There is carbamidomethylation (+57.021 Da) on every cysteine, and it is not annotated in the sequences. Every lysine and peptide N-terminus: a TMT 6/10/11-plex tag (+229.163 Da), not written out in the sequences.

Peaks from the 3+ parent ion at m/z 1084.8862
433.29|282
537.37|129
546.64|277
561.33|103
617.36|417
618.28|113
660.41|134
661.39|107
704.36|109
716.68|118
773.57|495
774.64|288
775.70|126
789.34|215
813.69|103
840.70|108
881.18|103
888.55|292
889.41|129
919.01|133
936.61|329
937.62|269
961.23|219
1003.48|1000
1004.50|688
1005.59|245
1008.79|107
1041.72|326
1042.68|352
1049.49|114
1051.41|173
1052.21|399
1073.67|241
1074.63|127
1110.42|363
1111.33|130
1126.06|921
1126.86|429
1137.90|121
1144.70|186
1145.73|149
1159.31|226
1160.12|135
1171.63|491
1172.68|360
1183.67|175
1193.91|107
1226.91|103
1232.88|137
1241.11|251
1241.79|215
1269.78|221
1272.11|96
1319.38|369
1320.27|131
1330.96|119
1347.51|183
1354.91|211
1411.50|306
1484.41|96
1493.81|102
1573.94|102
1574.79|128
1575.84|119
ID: unidentified
Measured neutral mass: 3251.637 Da

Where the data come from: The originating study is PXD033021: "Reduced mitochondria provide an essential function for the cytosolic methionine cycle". Sample origin: Paratrimastix pyriformis. The digestion used trypsin. Instrument used: Orbitrap Fusion. Fragmentation used: CID. The fragment scans are low resolution (about ±0.5 m/z).